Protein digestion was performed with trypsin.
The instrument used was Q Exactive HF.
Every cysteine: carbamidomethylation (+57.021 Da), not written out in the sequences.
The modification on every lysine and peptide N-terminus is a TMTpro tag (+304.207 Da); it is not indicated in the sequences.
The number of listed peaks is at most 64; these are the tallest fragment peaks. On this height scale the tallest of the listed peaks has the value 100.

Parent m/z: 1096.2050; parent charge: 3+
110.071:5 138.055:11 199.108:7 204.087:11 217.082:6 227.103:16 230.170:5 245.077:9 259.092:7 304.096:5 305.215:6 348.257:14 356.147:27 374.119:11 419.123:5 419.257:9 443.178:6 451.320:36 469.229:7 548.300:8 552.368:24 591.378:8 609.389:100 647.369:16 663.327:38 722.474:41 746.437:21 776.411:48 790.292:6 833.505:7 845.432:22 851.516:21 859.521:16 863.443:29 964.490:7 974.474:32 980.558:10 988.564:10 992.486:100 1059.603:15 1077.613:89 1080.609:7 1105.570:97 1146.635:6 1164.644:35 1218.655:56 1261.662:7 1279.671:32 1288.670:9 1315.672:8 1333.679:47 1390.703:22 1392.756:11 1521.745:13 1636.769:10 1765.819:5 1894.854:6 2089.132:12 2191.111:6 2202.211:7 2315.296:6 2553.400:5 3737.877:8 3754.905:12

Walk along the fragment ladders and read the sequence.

With m/z 1096.2050 and charge 3+, the precursor has a neutral mass of 3285.593 Da.

The y ladder begins at 19.018 (water plus a proton) and is read from the C-terminus:
y1 451.320: +432.302 = K(+304.21)
y2 552.368: +101.048 = T
y3 609.389: +57.021 = G
y4 722.474: +113.085 = L/I
y5 851.516: +129.042 = E
y6 980.558: +129.042 = E
y7 1077.613: +97.055 = P
y8 1164.644: +87.031 = S
y9 1279.671: +115.027 = D
y10 1392.756: +113.085 = L/I
MH+ - last y ion: 1893.84 = an unassigned stretch

b-ion ladder, read starting at the N-terminus, from a single proton (1.007):
b1 419.257: +418.250 = N with the terminal +304.21
b2 548.300: +129.043 = E
b3 663.327: +115.027 = D
b4 776.411: +113.084 = L/I
b5 863.443: +87.032 = S
b6 992.486: +129.043 = E
b7 1105.570: +113.084 = L/I
b8 1218.655: +113.085 = L/I
b9 1333.679: +115.024 = tentatively D
b10 1390.703: +57.024 = G
b11 1521.745: +131.042 = M
b12 1636.769: +115.024 = D
b13 1765.819: +129.050 = E
b14 1894.854: +129.035 = E

Combined: NEDLSELL{115.024}GMDEELDSPEELGTK. These steps give only the mass of each gap. Each L may be isoleucine.

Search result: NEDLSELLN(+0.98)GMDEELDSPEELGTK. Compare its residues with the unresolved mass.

The gap of 115.024 is N(+0.98), calculated 115.027.
Total: 3285.594 Da calculated, 3285.593 Da from the precursor.

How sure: high, 99%
Interpreted peaks: 451.32 (y1), 552.37 (y2), 609.39 (y3), 722.47 (y4), 851.52 (y5), 980.56 (y6), 1077.61 (y7), 1164.64 (y8), 1279.67 (y9), 1392.76 (y10), 419.26 (b1), 548.30 (b2), 663.33 (b3), 776.41 (b4), 863.44 (b5), 992.49 (b6), 1105.57 (b7), 1218.66 (b8), 1333.68 (b9), 1390.70 (b10), 1521.75 (b11), 1636.77 (b12), 1765.82 (b13), 1894.85 (b14), 591.38 (y3-H2O), 833.51 (y5-H2O), 1059.60 (y7-H2O), 1146.64 (y8-H2O), 1261.66 (y9-H2O), 845.43 (b5-H2O), 974.47 (b6-H2O), 1315.67 (b9-H2O), 964.49 (a6), 199.11 (int PE-CO), 217.08 (int SE), 227.10 (int PE), 245.08 (int ED), 259.09 (int EE), 304.10 (int N(+0.98)GM), 356.15 (int PEE), 374.12 (int DEE), 419.12 (int N(+0.98)GMD), 443.18 (int SPEE), 469.23 (int PEEL), 305.22 (tag ion)